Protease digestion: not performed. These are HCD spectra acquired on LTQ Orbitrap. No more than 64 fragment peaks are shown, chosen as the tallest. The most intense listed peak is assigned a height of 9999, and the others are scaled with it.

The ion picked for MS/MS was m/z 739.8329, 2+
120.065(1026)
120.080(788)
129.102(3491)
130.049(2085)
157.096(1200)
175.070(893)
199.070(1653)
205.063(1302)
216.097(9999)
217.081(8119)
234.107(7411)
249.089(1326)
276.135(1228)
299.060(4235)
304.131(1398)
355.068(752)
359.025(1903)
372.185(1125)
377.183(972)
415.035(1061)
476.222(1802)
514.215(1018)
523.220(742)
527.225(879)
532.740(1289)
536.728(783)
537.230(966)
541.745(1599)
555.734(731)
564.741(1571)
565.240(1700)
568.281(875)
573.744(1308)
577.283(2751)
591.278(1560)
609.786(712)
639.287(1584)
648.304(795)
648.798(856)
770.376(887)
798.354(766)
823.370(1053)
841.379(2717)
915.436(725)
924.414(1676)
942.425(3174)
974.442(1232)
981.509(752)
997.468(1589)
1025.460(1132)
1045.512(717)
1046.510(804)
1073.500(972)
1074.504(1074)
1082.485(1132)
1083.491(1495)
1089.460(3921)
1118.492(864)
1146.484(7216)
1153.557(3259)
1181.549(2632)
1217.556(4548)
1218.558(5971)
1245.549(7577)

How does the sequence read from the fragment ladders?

A precursor at m/z 739.8329 with charge 2+ means a neutral mass of 1477.651 Da.

y series, read from the C-terminus, beginning at water plus a proton (19.018):
y1 120.065: +101.047 = T
y2 234.107: +114.042 = N
y? 537.230: +303.123 = a mass that would fit M(+15.99) + R
From the end of the y ladder to the whole peptide (MH+): 941.43 = a gap, not read here

b series (read from the N-terminus; start 1.007, a proton):
b? 476.222: +475.215 = a gap, not read here
b? 639.287: +163.065 = Y
b? 841.379: +202.092 = a mass that would fit A + M, or C + V, or T + T
b? 942.425: +101.046 = T
b? 1089.460: +147.035 = M(+15.99)
b? 1146.484: +57.024 = G
b? 1245.549: +99.065 = V
Mass difference, last b ion to MH+ minus H2O: 215.10 = a mass that would fit N + T, or Q + S

Reading, N- to C-terminus: {475.215}Y{202.092}TM[Oxidation]GVNT (unresolved stretches are given as masses).

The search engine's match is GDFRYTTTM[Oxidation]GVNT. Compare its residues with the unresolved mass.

Gap 475.215 -> GDFR (475.218)
Gap 202.092 -> TT (202.095)
Whole peptide: calculated 1477.651 Da, measured 1477.651.

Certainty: 99%
Peak identities:
120.065: y1+
120.080: imm. F
129.102: internal GV-CO
157.096: internal GV
205.063: internal M[Oxidation]G
216.097: y2-H2O+
217.081: y2-NH3+
234.107: y2+
249.089: internal TM[Oxidation]
304.131: internal M[Oxidation]GV
372.185: y4-H2O+
476.222: b4+
537.230: y5+
564.741: b10-H2O++
565.240: b10-H2O++ isotope
568.281: internal FRYT
573.744: b10++
639.287: b5+
823.370: b7-H2O+
841.379: b7+
924.414: b8-H2O+
942.425: b8+
1025.460: b9-CH4SO+
1082.485: b10-CH4SO+
1083.491: b10-CH4SO+ isotope
1089.460: b9+
1118.492: a10+
1146.484: b10+
1181.549: b11-CH4SO+
1217.556: a11+
1218.558: a11+ isotope
1245.549: b11+